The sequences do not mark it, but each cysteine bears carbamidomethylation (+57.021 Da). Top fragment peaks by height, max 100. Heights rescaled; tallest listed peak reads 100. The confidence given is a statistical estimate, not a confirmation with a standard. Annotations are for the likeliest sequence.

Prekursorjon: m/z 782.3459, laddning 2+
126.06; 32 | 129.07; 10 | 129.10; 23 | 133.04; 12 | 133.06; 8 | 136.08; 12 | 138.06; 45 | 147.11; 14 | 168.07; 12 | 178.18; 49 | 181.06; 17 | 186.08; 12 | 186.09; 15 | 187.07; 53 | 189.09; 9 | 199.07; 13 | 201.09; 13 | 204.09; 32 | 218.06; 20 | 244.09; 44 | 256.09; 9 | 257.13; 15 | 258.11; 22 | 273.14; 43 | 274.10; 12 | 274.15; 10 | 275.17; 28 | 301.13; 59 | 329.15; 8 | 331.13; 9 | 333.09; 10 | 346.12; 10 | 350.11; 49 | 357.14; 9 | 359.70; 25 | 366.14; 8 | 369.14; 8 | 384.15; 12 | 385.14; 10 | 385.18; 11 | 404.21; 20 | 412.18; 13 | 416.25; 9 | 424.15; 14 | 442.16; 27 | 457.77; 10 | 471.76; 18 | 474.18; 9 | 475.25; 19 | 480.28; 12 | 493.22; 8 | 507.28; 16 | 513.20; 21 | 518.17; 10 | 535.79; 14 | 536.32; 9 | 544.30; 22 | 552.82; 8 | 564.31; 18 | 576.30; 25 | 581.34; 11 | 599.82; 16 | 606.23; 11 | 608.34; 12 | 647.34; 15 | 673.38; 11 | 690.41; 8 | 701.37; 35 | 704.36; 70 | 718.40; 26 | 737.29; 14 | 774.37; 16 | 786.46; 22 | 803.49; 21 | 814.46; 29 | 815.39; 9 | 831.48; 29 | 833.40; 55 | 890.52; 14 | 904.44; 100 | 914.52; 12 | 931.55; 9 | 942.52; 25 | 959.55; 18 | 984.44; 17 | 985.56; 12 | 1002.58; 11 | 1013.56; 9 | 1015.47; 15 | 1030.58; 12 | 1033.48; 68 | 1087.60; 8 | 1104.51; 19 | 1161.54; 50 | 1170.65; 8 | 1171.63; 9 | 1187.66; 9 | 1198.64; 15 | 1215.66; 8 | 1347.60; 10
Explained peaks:
147.11,y(1)
275.17,y(3)
404.21,y(4)
475.25,y(5)
576.30,y(6)
647.34,y(7)
704.36,y(8)
833.40,y(9)
904.44,y(10)
1033.48,y(11)
1104.51,y(12)
1161.54,y(13)
1347.60,y(15)
274.10,b(3)
129.10,y(1)-H2O
815.39,y(9)-H2O
1015.47,y(11)-H2O
199.07,b(2)-H2O
256.09,b(3)-H2O
385.14,b(4)-H2O
442.16,b(5)-H2O
513.20,b(6)-H2O
189.09,a(2)
244.09,GEG internal
258.11,EGA internal
329.15,GAEA internal
331.13,SGEG internal
Best hit: ESGEGAEAEGATAEGAK [very strong, 99%]
PTMs: none
Theoretical neutral mass: 1562.6696 Da
Intensity explained: 36%
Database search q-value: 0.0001
Order taken from the database: E1-S2, G15-A16

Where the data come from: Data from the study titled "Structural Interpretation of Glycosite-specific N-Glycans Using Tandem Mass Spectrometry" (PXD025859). Sample conditions: organism: Mus musculus; material: brain; treatment: hexosaminidase. Protease used: trypsin. Acquired on Orbitrap Fusion Lumos with HCD.